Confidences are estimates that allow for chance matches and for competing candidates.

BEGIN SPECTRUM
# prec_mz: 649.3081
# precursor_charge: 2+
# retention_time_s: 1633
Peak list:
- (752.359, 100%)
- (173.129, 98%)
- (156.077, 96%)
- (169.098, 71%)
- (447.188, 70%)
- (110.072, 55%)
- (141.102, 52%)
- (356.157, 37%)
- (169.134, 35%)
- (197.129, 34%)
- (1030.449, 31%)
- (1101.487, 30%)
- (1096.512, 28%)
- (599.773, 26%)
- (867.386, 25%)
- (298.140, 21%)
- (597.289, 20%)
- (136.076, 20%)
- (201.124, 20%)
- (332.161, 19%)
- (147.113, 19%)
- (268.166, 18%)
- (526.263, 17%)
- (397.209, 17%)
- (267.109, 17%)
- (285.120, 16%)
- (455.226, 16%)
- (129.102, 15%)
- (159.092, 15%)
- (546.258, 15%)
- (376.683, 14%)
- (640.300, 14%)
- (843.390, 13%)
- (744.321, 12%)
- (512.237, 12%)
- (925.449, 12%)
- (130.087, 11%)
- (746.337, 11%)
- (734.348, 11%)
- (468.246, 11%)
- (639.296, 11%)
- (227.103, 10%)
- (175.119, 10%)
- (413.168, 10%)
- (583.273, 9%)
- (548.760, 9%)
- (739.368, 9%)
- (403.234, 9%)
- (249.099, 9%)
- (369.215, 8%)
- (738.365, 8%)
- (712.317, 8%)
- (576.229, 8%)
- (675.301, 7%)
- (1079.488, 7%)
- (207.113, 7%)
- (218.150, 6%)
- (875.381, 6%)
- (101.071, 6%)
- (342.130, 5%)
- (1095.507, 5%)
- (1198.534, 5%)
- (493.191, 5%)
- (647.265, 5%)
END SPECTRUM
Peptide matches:
* VPAYDPEAVAEH	99%
Intensity explained: 70%
Backbone bonds with an ion: 10 of 11
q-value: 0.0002
Measured neutral mass: 1296.602 Da
Specificity: one end was not made by the enzyme
Stretches of unproven order: P6-E7
Interpreted peaks: 110.072 is H immonium | 136.076 is Y immonium | 141.102 is int PA-28 | 156.077 is y1 | 169.098 is int PA | 169.134 is a2 | 197.129 is b2 | 227.103 is int PE | 267.109 is y2-18 | 268.166 is b3 | 285.120 is y2 | 298.140 is int PEA | 332.161 is int PAY | 342.130 is int DPE | 356.157 is y3 | 376.683 is y7^2 | 397.209 is int PEAV | 413.168 is int DPEA | 447.188 is int PAYD | 455.226 is y4 | 468.246 is int PEAVA | 526.263 is y5 | 546.258 is b5 | 597.289 is int PEAVAE | 599.773 is y11^2 | 640.300 is prec-18^2 | 734.348 is y7-18 | 752.359 is y7 | 843.390 is b8 | 867.386 is y8 | 1030.449 is y9 | 1101.487 is y10 | 1198.534 is y11

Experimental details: Digestion enzyme: trypsin. Peptides were fragmented with HCD.